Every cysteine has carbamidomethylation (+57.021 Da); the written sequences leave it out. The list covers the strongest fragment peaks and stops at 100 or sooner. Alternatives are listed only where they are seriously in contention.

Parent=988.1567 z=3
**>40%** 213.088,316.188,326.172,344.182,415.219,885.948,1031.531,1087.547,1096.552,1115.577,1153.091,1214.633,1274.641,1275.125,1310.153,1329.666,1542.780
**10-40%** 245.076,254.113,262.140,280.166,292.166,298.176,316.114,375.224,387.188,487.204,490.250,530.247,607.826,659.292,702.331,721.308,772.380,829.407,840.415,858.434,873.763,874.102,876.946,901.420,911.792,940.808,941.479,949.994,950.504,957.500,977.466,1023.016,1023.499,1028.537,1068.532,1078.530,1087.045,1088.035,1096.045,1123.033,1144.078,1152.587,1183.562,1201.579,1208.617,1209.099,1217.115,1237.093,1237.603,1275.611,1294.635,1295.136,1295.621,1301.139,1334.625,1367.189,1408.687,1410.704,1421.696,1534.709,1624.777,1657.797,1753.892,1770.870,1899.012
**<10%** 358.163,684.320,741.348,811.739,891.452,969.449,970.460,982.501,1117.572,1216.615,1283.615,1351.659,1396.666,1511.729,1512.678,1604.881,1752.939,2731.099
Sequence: [Acetyl]-TSIADEIEYKLDNVDVSAVRPDDIDK (prob. 99%)
PTMs: acetylation on the N-terminus | Elemental formula: C127H204N32O49 | Theoretical neutral mass: 2961.4455 Da | Error: +0.9 ppm | Bonds covered: 22 of 25 | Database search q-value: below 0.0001 | Observed mass: 2961.448 Da
Matched peaks: 344.182 = b3; 326.172 = b3-18; 1310.153 = y23^2; 415.219 = b4; 1115.577 = y10; 213.088 = b2-18; 1329.666 = y12; 1096.552 = y19^2 iso1; 1274.641 = y22^2; 1214.633 = y11; 316.188 = a3; 1542.780 = y14; 885.948 = y16^2; 1087.547 = y19-17^2; 1031.531 = y18^2; 1237.603 = b22^2 iso1; 607.826 = y11^2; 1657.797 = y15; 950.504 = y17^2 iso1; 659.292 = b6; 772.380 = b7; 530.247 = b5; 1295.136 = b23^2 iso1; 1770.870 = y16; 1096.045 = y19^2; 262.140 = y2; 375.224 = y3; 490.250 = y4; 702.331 = y6; 858.434 = y7; 1237.093 = b22^2; 949.994 = y17^2; 874.102 = y23^3 iso1; 316.114 = int(ADE); 1028.537 = y9; 1217.115 = y21^2; 1152.587 = y20^2; 829.407 = y15^2; 1023.016 = y18-17^2; 957.500 = y8; 1408.687 = b25^2; 1087.045 = y19-18^2; 387.188 = int(SIAD); 292.166 = int(YK); 487.204 = int(DEIE); 901.420 = b8; 1144.078 = y20-17^2; 1753.892 = y16-17; 1294.635 = b23^2; 1534.709 = b13; 1301.139 = y23-18^2; 1410.704 = y13-18; 876.946 = y16-18^2; 1208.617 = y21-17^2; 840.415 = y7-18; 245.076 = int(DE); 873.763 = y23^3; 941.479 = y17-17^2; 1899.012 = y17; 684.320 = y6-18; 358.163 = int(DEI)

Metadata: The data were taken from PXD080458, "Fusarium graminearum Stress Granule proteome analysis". In terms of species, the sample is from Fusarium graminearum. Sample details: extract: stress granule-enriched fraction. Protein cleavage by trypsin. Measurements were performed with Q Exactive as the instrument.